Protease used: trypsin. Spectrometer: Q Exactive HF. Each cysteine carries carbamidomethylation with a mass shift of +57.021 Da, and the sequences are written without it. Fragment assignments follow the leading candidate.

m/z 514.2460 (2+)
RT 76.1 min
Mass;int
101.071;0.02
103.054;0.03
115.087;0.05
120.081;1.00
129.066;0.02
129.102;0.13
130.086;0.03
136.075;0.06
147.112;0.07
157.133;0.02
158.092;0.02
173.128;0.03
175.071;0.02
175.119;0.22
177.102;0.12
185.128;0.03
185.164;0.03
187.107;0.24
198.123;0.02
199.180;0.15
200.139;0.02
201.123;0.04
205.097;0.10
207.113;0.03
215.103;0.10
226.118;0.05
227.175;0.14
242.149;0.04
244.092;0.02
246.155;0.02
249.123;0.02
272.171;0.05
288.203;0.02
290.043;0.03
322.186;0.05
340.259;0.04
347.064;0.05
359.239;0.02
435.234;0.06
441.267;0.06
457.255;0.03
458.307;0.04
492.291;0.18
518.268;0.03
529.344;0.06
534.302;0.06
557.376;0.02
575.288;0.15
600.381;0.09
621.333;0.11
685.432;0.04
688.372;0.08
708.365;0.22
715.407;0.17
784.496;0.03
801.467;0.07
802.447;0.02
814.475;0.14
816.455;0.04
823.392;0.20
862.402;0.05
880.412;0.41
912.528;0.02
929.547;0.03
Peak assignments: immonium F = 120.081, y1-NH3 = 158.092, y1 = 175.119, a2 = 177.102, b2 = 205.097, y2 = 322.186, y4 = 492.291, y5 = 621.333, y6 = 708.365, y7 = 823.392, y8-H2O = 862.402, y8 = 880.412
Best hit: FGN[+0.9840]SEGLFR
Assignment confidence: 99%
Close rivals: none in contention
Mods: deamidation on N3
Elemental formula: C46H66N12O15
Error: +0.4 ppm
Order taken from the database: G6-L7